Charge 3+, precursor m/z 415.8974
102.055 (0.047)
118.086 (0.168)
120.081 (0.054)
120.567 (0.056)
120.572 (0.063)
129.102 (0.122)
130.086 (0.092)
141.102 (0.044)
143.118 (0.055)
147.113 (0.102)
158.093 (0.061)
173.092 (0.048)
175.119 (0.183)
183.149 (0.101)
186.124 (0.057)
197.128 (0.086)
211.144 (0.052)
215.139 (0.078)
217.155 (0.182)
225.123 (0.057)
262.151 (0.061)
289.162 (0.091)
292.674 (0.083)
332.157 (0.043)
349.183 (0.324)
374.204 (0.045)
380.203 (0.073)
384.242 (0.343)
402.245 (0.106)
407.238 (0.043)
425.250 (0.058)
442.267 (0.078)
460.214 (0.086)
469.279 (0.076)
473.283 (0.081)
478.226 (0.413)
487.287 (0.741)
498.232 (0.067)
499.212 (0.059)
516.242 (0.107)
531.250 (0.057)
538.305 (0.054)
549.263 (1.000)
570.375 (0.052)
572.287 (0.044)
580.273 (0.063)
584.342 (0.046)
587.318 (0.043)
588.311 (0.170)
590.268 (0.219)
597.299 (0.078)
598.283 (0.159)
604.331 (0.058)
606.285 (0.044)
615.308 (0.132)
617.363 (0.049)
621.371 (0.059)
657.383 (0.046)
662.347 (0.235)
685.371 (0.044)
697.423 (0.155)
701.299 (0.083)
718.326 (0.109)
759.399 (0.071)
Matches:
  K(cam)STLPLAESSR 55%
  (cam)-KSTLPLAESSR 25%
Too few site-determining ions to place the modification firmly.
Neutral mass: 1244.670 Da
Peak labels under the best match: imm(E) at 102.055 | y1-NH3 at 158.093 | y1 at 175.119 | int LP-CO at 183.149 | int TL-H2O at 197.128 | int LP at 211.144 | int TL at 215.139 | y2 at 262.151 | b5²⁺ at 292.674 | y3-NH3 at 332.157 | y3 at 349.183 | b3 at 374.204 | y7²⁺ at 380.203 | y4-H2O at 460.214 | b4-H2O at 469.279 | y4 at 478.226 | b4 at 487.287 | y5-H2O at 531.250 | y5 at 549.263 | b5 at 584.342 | y6 at 662.347 | b6 at 697.423 | y7 at 759.399

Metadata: Species sampled: Caenorhabditis elegans. Sample conditions: treatment: BS3 cross-linking; dose: 0.5 mM BS3; extract: in-gel trypsin digest of cross-linked bands. The digesting enzyme was trypsin. Spectra from Orbitrap Ascend.